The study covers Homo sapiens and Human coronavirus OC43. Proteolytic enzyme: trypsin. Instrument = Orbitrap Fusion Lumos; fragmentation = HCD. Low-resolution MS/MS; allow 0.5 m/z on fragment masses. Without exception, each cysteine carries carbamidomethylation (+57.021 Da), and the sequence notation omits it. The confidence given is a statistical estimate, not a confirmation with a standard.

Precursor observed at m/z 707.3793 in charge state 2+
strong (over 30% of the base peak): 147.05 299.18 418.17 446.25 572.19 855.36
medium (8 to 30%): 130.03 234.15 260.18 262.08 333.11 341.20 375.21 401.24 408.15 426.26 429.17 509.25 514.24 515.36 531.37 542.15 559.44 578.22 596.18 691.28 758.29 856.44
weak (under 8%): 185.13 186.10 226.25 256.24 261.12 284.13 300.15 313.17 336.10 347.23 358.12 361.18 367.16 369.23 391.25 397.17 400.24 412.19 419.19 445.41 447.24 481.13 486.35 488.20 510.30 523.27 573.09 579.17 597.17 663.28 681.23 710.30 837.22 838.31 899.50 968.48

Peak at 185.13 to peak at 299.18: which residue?
The match is asparagine (N): gap 114.05, residue mass 114.04.

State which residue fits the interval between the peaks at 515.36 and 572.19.
Difference 56.83, in line with glycine (G) (residue mass 57.02).

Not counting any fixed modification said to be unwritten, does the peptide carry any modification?
No.

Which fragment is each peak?
y8	855.36
b4	446.25
b3	299.18
y4	418.17
y1	147.05
y6	572.19
y5	515.36
y8+i	856.44
b5	559.44
y1-17	130.03
a5	531.37
y4-17	401.24
y2	260.18
b5-17	542.15
y7	758.29
b4-17	429.17
b2	185.13
y4+i	419.19
y6+i	573.09
b4+i	447.24
y3	347.23
b8	899.50
y4-18	400.24

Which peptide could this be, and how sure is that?
LANFIPWGPASIQ
Certainty: 99%

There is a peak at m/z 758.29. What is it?
The ion observed at m/z 758.29 is y7. It represents the last 7 residues (WGPASIQ), charge 1+.